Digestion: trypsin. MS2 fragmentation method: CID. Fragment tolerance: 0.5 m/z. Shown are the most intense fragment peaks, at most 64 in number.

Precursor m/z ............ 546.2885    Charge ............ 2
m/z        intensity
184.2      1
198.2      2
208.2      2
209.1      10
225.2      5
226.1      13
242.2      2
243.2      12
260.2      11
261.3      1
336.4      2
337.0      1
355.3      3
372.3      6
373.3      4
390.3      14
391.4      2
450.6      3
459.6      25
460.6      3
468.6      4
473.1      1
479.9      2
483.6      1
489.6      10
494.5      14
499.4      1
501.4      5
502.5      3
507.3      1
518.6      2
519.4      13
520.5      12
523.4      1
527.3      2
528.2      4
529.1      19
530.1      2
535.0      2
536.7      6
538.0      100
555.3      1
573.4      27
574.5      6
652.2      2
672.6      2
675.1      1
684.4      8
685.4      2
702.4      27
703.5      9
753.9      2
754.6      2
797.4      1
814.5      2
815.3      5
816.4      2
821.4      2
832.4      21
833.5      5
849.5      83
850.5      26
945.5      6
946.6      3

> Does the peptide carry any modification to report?
No, nothing to report.

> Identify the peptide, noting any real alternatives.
{"NKFEPSELK": "99%"}

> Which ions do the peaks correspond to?
260.2 -> y2, 573.4 -> y5, 702.4 -> y6, 849.5 -> y7, 489.6 -> y8++, 243.2 -> b2, 390.3 -> b3, 519.4 -> b4, 832.4 -> b7, 945.5 -> b8, 684.4 -> y6-H2O, 225.2 -> b2-H2O, 226.1 -> b2-NH3, 501.4 -> b4-H2O, 814.5 -> b7-H2O, 815.3 -> b7-NH3, 391.4 -> b3 M+1, 574.5 -> y5 M+1, 816.4 -> b7-NH3 M+1, 833.5 -> b7 M+1, 850.5 -> y7 M+1, 946.6 -> b8 M+1

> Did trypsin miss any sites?
Yes, 1; the enzyme did not cut after K2.

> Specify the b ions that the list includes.
b2, b3, b4, b7 and b8.

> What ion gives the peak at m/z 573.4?
Peak m/z 573.4 -> y5: the last 5 residues (PSELK), charge 1+.